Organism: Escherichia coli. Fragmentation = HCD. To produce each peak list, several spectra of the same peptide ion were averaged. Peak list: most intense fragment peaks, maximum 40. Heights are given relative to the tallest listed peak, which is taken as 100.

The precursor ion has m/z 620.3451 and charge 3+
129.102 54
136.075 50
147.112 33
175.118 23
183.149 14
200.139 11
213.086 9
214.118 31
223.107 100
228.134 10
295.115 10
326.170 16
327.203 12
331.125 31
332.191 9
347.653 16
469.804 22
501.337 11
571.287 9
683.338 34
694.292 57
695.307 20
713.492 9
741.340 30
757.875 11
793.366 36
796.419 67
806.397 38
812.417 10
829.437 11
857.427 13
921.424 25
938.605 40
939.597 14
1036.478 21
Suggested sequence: RFNM(+15.99)EVQPQLVLLQK (strong, 90%)
Calculated monoisotopic mass: 1858.0135 Da; Explained intensity: 39%; Source protein: Probable protein kinase UbiB (ubiB, P0A6A0); Position in protein: 393-407; Organism: Escherichia coli
Interpreted peaks:
129.102 54 y1-18
136.075 50 none
147.112 33 y1
175.118 23 none
183.149 14 none
200.139 11 none
213.086 9 none
214.118 31 none
223.107 100 none
228.134 10 none
295.115 10 none
326.170 16 none
327.203 12 none
331.125 31 none
332.191 9 none
347.653 16 b5^2+
469.804 22 y8^2+
501.337 11 y4
571.287 9 none
683.338 34 none
694.292 57 b5
695.307 20 b5 M+1
713.492 9 y6
741.340 30 none
757.875 11 none
793.366 36 b6
796.419 67 none
806.397 38 none
812.417 10 none
829.437 11 none
857.427 13 b7-64
921.424 25 b7
938.605 40 y8
939.597 14 y8 M+1
1036.478 21 none